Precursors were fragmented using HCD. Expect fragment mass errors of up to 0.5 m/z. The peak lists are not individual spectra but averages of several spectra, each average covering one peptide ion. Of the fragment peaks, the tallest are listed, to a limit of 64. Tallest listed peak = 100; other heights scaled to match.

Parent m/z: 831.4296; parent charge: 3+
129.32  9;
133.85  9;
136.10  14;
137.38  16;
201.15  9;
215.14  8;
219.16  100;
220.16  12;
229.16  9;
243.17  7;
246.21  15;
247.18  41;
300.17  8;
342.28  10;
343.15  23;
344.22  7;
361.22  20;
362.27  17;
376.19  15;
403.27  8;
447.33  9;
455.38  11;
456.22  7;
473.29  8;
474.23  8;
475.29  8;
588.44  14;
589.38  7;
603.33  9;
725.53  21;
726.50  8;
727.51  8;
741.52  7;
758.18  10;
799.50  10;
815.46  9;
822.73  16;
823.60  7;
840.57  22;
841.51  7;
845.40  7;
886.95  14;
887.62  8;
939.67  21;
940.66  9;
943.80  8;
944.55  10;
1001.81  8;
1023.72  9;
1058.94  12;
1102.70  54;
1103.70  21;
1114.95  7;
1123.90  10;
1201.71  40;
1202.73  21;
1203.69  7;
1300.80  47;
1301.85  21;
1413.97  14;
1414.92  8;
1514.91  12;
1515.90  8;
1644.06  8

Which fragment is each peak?
362.27: y(3) +SQK, 475.29: y(4) +L, 588.44: y(5) +L, 725.53: y(6) +H, 840.57: y(7) +D, 939.67: y(8) +V, 1102.70: y(9) +Y, 1201.71: y(10) +V, 1300.80: y(11) +V, 1413.97: y(12) +I, 1514.91: y(13) +T, 758.18: y(13)²⁺, 1644.06: y(14) +E, 822.73: y(14)²⁺, 886.95: y(15)²⁺ +E, 943.80: y(16)²⁺ +I, 1023.72: y(17)²⁺ +C(+57.02), 1058.94: y(18)²⁺ +A, 1123.90: y(19)²⁺ +E, 247.18: b(2) +FV, 376.19: b(3) +E, 447.33: b(4) +A, 229.16: b(2)-H2O, 219.16: a(2), 136.10: Imm-Y, 726.50: y(6) iso1, 841.51: y(7) iso1, 940.66: y(8) iso1, 1103.70: y(9) iso1, 1202.73: y(10) iso1, 1301.85: y(11) iso1, 1414.92: y(12) iso1, 1515.90: y(13) iso1

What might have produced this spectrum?
FVEAC(+57.02)IEETIVVYVDHLLSQK, probability 99%